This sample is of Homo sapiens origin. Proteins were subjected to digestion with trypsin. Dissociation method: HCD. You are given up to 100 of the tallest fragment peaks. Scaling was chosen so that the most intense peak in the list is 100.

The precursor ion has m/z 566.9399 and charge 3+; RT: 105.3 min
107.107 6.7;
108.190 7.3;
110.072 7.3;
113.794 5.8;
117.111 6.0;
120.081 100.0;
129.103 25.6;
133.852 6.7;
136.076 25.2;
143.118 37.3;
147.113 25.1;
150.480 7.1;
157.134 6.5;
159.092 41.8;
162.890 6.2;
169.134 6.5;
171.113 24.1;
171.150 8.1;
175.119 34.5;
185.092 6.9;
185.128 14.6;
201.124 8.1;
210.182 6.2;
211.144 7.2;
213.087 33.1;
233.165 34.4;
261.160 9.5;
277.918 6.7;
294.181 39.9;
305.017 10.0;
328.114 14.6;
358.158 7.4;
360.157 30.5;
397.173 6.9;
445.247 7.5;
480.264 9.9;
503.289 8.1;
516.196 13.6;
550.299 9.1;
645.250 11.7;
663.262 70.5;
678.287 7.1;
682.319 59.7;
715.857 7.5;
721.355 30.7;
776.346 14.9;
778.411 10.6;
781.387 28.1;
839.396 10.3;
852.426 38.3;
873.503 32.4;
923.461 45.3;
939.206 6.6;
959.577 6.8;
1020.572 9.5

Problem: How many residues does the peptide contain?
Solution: A total of 15 residues.

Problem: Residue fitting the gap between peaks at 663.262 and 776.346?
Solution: Observed difference: 113.084. Matching residue: leucine or isoleucine (L/I). Residue mass: 113.084.

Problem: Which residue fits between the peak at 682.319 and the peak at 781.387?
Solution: The gap comes to 99.068. The residue that fits is valine (V), residue mass 99.068.

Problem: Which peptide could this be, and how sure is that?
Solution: TSDPDFLAAVDSWFK
Assignment confidence: very strong

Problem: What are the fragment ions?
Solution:
imm. F	120.08
y1-H2O	129.10
int(AV-CO)	143.12
y1	147.11
int(LA-CO)	157.13
imm. W	159.09
int(AV)	171.11
int(DP-CO)	185.09
int(LA)	185.13
int(DP)	213.09
int(FL-CO)	233.17
int(FL)	261.16
y2	294.18
int(DPD)	328.11
int(PDF)	360.16
y3	480.26
b5	516.20
b6-H2O	645.25
b6	663.26
y5	682.32
b7	776.35
y6	781.39
y7	852.43
y8	923.46